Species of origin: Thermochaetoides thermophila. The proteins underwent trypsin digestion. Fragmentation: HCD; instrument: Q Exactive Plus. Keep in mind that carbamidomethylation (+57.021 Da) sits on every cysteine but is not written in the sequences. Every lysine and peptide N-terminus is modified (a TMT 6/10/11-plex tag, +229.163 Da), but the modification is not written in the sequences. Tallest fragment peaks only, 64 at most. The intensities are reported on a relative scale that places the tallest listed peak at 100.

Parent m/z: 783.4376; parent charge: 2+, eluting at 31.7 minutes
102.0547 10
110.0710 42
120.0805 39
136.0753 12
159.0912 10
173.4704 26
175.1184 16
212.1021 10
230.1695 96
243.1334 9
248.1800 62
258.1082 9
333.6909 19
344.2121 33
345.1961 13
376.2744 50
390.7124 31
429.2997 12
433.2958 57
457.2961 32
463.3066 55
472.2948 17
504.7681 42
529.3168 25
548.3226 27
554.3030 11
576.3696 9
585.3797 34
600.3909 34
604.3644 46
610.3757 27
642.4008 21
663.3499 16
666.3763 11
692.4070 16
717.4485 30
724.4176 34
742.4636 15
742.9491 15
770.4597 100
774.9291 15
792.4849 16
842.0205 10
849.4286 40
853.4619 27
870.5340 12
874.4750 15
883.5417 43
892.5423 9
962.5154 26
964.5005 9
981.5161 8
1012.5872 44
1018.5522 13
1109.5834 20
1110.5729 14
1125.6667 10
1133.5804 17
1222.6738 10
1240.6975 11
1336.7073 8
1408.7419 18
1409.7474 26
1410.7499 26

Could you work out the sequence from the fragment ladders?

The precursor ion (m/z 783.4376, charge 2+) has a neutral mass of 1564.861 Da.

Stepping through the y ions from the C-terminus, beginning from water plus a proton (19.018):
y1 376.2744: +357.2566 = K(+229.16)
y2 433.2958: +57.0214 = G
y3 548.3226: +115.0268 = D
y4 663.3499: +115.0273 = D
y5 849.4286: +186.0787 = W
y6 962.5154: +113.0868 = L/I
y7 1109.5834: +147.0680 = F
y8 1222.6738: +113.0904 = L/I
What is left from the last y ion to MH+: 343.19 = N with the terminal +229.16

b ladder, starting at 1.007 for a proton, read from the N-terminus:
b1 344.2121: +343.2048 = N with the terminal +229.16
b2 457.2961: +113.0840 = L/I
b3 604.3644: +147.0683 = F
b4 717.4485: +113.0841 = L/I
b6 1018.5522: +301.1037 = a gap that fits D + W (order open)
b7 1133.5804: +115.0282 = D
Gap from the last b ion to MH+ - H2O: 414.28 = a gap that fits G + K(+229.16) (order open)

The peptide NLFIWDDGK is the match, with a theoretical mass of 1564.866 Da. The masses do not tell L from I, so that choice is not read from the ladders.

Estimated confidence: confident
Assigned peaks: 230.1695 whole tag, 433.2958 y2+, 376.2744 y1+, 604.3644 b3+, 849.4286 y5+, 120.0805 F immonium, 344.2121 b1+, 457.2961 b2+, 717.4485 b4+, 548.3226 y3+, 962.5154 y6+, 1109.5834 y7+, 1133.5804 b7+, 663.3499 y4+, 774.9291 precursor-NH3++, 1018.5522 b6+, 429.2997 a2+, 1222.6738 y8+, 159.0912 W immonium, 576.3696 a3+